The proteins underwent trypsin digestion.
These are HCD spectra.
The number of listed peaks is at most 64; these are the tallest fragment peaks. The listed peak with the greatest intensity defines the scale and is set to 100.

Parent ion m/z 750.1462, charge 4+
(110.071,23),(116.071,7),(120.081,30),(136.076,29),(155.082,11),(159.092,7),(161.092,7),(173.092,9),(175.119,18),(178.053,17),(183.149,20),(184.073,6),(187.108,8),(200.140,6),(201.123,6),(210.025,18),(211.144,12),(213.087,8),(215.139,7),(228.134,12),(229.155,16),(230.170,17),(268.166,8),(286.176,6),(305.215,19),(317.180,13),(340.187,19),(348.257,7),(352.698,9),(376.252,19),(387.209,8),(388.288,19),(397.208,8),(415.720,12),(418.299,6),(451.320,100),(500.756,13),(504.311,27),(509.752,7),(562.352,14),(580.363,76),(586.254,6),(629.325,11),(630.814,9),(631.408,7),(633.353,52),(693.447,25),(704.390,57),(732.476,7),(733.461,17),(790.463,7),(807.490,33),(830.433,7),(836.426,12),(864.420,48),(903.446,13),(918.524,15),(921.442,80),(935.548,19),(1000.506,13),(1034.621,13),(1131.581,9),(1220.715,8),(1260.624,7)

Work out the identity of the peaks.
451.320 = y1 +K(tmtpro) | 580.363 = y2 +E | 693.447 = y3 +L | 807.490 = y4 +N | 935.548 = y5 +Q | 1034.621 = y6 +V | 1220.715 = y8 +SV | 376.252 = b1 +(tmtpro)-A | 504.311 = b2 +Q | 633.353 = b3 +E | 704.390 = b4 +A | 864.420 = b5 +C(cam) | 921.442 = b6 +G | 1131.581 = b8 +PL | 1260.624 = b9 +E | 562.352 = y2-H2O | 790.463 = y4-NH3 | 918.524 = y5-NH3 | 348.257 = a1 | 836.426 = a5 | 155.082 = internal GP | 183.149 = internal PL-CO | 187.108 = internal SV | 200.140 = internal VQ-CO | 201.123 = internal LS | 211.144 = internal PL | 228.134 = internal VQ | 268.166 = internal GPL | 286.176 = internal SVV | 340.187 = internal PLE | 397.208 = internal GPLE | 586.254 = internal PLEMD | 305.215 = tag ion

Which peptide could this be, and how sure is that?
(tmtpro)-AQEAC(cam)GPLEMDSALSVVQNLEK(tmtpro), probability 99%

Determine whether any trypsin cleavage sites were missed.
There are none.

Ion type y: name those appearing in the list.
y1, y2, y3, y4, y5, y6 and y8.

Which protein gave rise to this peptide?
Talin-1 (Tln1, P26039, Mus musculus), residues 1041 to 1062.